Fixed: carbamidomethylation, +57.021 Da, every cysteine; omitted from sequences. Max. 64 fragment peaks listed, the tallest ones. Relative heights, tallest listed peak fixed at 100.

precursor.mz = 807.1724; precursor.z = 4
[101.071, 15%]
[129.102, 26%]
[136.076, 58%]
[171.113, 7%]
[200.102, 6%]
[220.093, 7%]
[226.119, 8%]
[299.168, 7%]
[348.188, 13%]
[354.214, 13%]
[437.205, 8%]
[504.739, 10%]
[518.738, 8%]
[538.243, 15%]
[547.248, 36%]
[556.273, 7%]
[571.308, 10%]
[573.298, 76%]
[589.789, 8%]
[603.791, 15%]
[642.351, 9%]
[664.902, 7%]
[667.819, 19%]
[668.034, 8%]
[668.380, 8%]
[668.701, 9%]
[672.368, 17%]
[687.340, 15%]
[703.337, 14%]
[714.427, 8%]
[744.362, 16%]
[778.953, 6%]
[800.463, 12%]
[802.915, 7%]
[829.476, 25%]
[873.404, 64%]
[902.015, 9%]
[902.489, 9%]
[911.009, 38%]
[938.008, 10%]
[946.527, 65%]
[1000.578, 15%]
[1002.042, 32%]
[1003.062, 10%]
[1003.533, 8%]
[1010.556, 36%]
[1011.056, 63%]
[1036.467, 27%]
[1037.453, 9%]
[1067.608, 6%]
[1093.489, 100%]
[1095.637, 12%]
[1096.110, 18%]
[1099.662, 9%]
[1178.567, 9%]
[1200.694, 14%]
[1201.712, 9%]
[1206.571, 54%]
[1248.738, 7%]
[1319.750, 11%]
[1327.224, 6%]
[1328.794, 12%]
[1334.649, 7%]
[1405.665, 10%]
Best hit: SGSGRELGEYGLQAYTEVKTVTVKVPQKNS
Posterior probability: 0.99
Modified residues: none
Elemental formula: C140H229N39O48
Theoretical neutral mass: 3224.6677 Da
Precursor mass error: -2.2 ppm
Bond coverage: 19 of 29
Protein: Aldehyde dehydrogenase, mitochondrial (ALDH2, P05091)
Position in protein: 488-517
Measured neutral mass: 3224.660 Da
Residues the ladder does not order: S1-L7, T20-V21, T22-V23, P26-Q27, N29-S30
Marked peaks: immonium Q = 101.071; immonium Y = 136.076; internal LG = 171.113; internal QA = 200.102; y2 = 220.093; internal PQ = 226.119; y3 = 348.188; internal PQK = 354.214; b9(2+) = 437.205; b10(2+) = 518.738; b11-18(2+) = 538.243; b11(2+) = 547.248; y5-17 = 556.273; y5 = 573.298; b12(2+) = 603.791; y12(2+) = 664.902; b13(2+) = 667.819; y6 = 672.368; b7 = 687.340; b14(2+) = 703.337; y13(2+) = 714.427; b8 = 744.362; y14(2+) = 778.953; y7 = 800.463; precursor-17(4+) = 802.915; y15(2+) = 829.476; b9 = 873.404; y16-17(2+) = 902.489; y16(2+) = 911.009; y17-17(2+) = 938.008; y17(2+) = 946.527; y9 = 1000.578; y18-17(2+) = 1002.042; y18(2+) = 1010.556; y18(2+) iso1 = 1011.056; b10 = 1036.467; b11 = 1093.489; y11 = 1200.694; b12 = 1206.571; y12 = 1328.794; b14 = 1405.665

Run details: Biological source: Homo sapiens. Ions fragmented via HCD.